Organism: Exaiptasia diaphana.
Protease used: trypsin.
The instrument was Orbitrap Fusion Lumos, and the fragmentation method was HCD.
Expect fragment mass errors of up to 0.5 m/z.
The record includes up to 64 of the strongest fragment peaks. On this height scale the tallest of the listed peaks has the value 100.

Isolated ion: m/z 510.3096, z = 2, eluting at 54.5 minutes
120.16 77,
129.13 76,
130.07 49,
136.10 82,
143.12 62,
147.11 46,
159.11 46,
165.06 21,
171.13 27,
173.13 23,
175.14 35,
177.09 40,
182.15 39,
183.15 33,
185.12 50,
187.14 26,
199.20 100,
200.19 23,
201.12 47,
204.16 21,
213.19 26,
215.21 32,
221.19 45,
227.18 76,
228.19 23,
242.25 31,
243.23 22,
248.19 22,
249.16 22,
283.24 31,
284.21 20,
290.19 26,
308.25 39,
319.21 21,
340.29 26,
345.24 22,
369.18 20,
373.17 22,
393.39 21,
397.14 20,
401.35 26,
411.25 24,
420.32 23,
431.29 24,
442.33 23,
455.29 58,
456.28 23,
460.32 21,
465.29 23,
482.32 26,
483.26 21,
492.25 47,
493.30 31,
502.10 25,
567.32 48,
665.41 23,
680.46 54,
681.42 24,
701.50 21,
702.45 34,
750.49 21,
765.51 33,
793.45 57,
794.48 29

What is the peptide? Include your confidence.
ILILFTDGK [0.99]

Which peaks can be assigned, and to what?
a2 (199.20); immonium F (120.16); y1-H2O (129.13); b2 (227.18); y7 (793.45); y6 (680.46); y5 (567.32); y1 (147.11); y7 isotope (794.48); y2-NH3 (187.14); b3 (340.29); y6 isotope (681.42); y4 (420.32); y2 (204.16); y3 (319.21); b6 (701.50)

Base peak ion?
The identity of the m/z 199.20 peak is a2: the first 2 residues (IL), charge 1+, minus CO.

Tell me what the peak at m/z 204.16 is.
The signal at m/z 204.16 corresponds to y2, namely the last 2 residues (GK), charge 1+.